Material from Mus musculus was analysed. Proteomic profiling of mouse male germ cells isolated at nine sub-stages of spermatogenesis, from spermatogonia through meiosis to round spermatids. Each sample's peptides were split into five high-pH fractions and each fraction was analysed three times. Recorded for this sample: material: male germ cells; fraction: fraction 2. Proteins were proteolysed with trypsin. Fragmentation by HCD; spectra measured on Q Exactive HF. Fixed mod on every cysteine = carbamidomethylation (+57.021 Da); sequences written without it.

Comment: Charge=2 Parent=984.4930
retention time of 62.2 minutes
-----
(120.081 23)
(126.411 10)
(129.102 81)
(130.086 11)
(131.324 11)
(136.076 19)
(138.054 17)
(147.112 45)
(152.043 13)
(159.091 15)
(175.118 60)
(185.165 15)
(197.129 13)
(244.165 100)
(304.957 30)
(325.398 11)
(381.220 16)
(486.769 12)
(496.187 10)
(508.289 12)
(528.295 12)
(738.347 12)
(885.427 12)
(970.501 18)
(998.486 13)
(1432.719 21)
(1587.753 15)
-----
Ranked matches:
  VLEGHSDFIN(+0.98)DLVFHPK (0.85)
Mass error: -3.8 ppm
Share of listed intensity explained: 63%
Backbone bonds with an ion: 8 of 16
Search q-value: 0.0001
From protein: Nucleoporin Nup37 (Nup37, Q9CWU9)
Position in protein: 119-135
Observed mass: 1966.971 Da
Stretches of unproven order: V1-H5, S6-D7, N10-V13
What each peak is: immonium F at 120.081 | y1-H2O at 129.102 | y1-NH3 at 130.086 | y1 at 147.112 | a2 at 185.165 | y2 at 244.165 | y3 at 381.220 | y4 at 528.295 | b7 at 738.347 | b8 at 885.427 | y8 at 970.501 | b9 at 998.486 | y12 at 1432.719 | b14 at 1587.753